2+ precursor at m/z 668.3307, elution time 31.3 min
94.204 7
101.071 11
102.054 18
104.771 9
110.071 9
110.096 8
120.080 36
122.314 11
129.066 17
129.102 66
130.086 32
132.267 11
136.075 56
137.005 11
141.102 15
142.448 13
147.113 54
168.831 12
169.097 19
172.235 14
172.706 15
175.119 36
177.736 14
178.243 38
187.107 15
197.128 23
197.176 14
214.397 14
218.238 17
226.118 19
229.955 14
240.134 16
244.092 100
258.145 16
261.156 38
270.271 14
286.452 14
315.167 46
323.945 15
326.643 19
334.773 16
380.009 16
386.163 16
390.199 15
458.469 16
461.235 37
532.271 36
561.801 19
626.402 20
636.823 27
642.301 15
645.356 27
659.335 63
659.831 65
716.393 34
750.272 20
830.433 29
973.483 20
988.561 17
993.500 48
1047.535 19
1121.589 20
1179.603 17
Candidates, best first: {"AGDVYNALAAENK": "99%"}
Modified residues: none
Bonds covered: 11 of 12
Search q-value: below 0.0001
Observed mass: 1334.647 Da
Fragment matches:
- y1, 147.113
- y2, 261.156
- y3, 390.199
- y4, 461.235
- y5, 532.271
- y6, 645.356
- y7, 716.393
- y8, 830.433
- y9, 993.500
- b2, 129.066
- b3, 244.092
- y1-H2O, 129.102
- y1-NH3, 130.086
- a2, 101.071
- imm. E, 102.054
- imm. Y, 136.075

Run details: The biological source of the sample is Prevotella intermedia ATCC 25611 = DSM 20706. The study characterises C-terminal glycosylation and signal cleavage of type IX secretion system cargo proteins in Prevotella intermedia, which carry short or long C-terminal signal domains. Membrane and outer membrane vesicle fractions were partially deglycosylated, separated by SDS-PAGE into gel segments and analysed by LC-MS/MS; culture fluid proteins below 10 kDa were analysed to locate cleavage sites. Conditions of this sample: strain: ATCC 25611; medium: brain-heart infusion and tryptic soy broth with hemin, vitamin K and cysteine; time: 24 h growth. Digestion: trypsin. Instrument | Orbitrap Fusion Lumos.